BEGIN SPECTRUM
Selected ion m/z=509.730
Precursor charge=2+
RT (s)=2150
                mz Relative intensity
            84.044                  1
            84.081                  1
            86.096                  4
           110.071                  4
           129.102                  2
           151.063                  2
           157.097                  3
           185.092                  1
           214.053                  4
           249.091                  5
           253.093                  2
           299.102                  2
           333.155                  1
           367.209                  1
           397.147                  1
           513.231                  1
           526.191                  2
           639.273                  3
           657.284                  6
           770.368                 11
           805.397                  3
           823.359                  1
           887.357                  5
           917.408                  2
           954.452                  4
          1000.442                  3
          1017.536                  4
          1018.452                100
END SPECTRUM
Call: TM[Oxidation]LGSHDEL
Estimated confidence: 99%
Mods: oxidation on M2; Monoisotopic mass: 1017.4437 Da; Backbone bonds with an ion: 5 of 8; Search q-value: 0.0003; Taxon: Homo sapiens
Labelled peaks: 1018.452 -> parent, 770.368 -> y7, 657.284 -> y6, 249.091 -> b2, 887.357 -> b8, 110.071 -> immonium H, 86.096 -> immonium L/I, 639.273 -> y6-H2O, 917.408 -> y8, 397.147 -> int GSHD, 84.044 -> immonium E-H2O, 185.092 -> b2-CH4SO, 513.231 -> y4, 823.359 -> b8-CH4SO

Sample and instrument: The material is from Homo sapiens. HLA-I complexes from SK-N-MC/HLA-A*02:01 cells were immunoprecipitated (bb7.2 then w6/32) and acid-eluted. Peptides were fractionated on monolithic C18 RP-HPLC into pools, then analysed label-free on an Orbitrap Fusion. Sample details: run type: fraction series; strain: SK-N-MC expressing HLA-A*02:01; material: cells; health: Ewing sarcoma; treatment: untreated; extract: HLA class I peptides (bb7.2 immunoprecipitation); fraction: 7. Was there a digestion step? No, the peptides were measured without protease treatment. What were the spectra measured on? Orbitrap Fusion.